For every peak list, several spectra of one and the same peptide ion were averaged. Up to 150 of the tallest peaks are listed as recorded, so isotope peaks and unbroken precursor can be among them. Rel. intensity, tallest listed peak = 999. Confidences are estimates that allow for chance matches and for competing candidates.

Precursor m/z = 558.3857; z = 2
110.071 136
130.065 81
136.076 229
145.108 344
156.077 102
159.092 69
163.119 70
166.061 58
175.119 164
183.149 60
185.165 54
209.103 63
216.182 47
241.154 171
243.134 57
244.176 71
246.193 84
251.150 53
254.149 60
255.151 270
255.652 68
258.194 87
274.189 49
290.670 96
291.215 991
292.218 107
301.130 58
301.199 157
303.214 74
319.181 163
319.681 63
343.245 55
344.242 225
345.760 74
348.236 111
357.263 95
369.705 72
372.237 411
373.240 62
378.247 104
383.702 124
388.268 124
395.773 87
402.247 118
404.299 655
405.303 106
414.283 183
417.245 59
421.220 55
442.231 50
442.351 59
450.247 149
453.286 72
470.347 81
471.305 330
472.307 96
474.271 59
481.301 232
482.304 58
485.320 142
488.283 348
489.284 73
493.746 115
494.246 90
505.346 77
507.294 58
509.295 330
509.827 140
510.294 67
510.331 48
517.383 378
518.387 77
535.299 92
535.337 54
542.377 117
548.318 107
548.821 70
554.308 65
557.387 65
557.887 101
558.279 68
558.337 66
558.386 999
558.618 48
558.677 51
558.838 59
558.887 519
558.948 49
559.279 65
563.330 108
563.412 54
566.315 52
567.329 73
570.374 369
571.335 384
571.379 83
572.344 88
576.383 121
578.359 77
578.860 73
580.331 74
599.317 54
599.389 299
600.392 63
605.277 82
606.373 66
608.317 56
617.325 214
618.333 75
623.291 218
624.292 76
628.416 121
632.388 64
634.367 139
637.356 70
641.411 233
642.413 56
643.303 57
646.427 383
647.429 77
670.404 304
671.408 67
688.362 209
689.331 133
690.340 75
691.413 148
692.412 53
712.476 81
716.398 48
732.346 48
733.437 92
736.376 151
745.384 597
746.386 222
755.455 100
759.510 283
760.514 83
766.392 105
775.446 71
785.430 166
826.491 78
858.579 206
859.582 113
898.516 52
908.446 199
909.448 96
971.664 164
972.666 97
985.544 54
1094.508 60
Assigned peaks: y1+ at 291.22, y2+ at 404.30, y3+ at 517.38, y4+ at 646.43, y5+ at 759.51, y6+ at 858.58, b1+ at 258.19, b2+ at 357.26, b3+ at 470.35, b4+ at 599.39, b5+ at 712.48, y1-NH3+ at 274.19, y4-H2O+ at 628.42, a3+ at 442.35, parent++ at 558.39, cleaved tag at 145.11, y1+ iso1 at 292.22, y2+ iso1 at 405.30, y3+ iso1 at 518.39, b4+ iso1 at 600.39, y4+ iso1 at 647.43, y5+ iso1 at 760.51, y6+ iso1 at 859.58
Assignment: (+144.10)-LVIELLK(+144.10)
Estimated probability: 99%
Modifications: an iTRAQ 4-plex tag on the N-terminus and an iTRAQ 4-plex tag on K7
Elemental formula: C48[13C]6H98N10[15N]2O12
Share of listed intensity explained: 28%

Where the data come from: Sample source (organism): Plasmodium falciparum. Which fragmentation method? HCD.